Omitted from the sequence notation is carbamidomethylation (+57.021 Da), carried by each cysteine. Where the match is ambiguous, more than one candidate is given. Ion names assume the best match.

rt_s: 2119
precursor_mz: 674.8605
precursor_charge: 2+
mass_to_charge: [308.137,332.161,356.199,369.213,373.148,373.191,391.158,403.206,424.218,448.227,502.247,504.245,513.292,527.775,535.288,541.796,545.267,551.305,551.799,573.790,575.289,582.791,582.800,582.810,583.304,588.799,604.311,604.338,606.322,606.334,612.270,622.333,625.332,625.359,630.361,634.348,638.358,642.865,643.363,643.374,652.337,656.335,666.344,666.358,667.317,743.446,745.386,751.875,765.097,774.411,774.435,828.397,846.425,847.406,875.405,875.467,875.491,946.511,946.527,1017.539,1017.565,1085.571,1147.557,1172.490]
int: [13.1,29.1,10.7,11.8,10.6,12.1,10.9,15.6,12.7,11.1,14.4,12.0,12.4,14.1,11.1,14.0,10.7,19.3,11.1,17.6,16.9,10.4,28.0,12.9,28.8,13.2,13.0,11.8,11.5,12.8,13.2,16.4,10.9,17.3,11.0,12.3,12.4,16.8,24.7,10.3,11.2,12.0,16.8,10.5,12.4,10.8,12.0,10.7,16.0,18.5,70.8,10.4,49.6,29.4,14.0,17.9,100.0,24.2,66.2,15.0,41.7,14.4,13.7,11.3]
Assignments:
604.338 → y(5)
774.435 → y(7)
875.491 → y(8)
946.527 → y(9)
1017.565 → y(10)
582.800 → y(11)^2
332.161 → b(3)
403.206 → b(4)
575.289 → b(6)
745.386 → b(8)
1147.557 → y(11)-NH3
573.790 → y(11)-H2O^2
642.865 → p-CH4SO^2
666.344 → p-NH3^2
583.304 → y(11)^2 13C
643.363 → p-CH4SO^2 13C
Candidate: AIM[+15.9949]AATGIENTIK
Confidence: secure, 99%
Close rivals: none
Modifications: oxidation on M3 | Monoisotopic mass: 1347.7068 Da | Matched intensity: 43% | Bonds covered: 6 of 12 | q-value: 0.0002 | Organism: Candidatus Lokiarchaeum | Order not fixed by the main ion series: A1-I2, G7-I8, E9-K13

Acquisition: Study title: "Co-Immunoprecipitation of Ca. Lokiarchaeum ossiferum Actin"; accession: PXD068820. The sample under study is from Candidatus Lokiarchaeum ossiferum. Conditions of this sample: material: formaldehyde-crosslinked cell lysate; treatment: IgG beads (control); extract: immunoprecipitation, on-bead digest. Proteins were digested with trypsin. Spectrometer: timsTOF HT.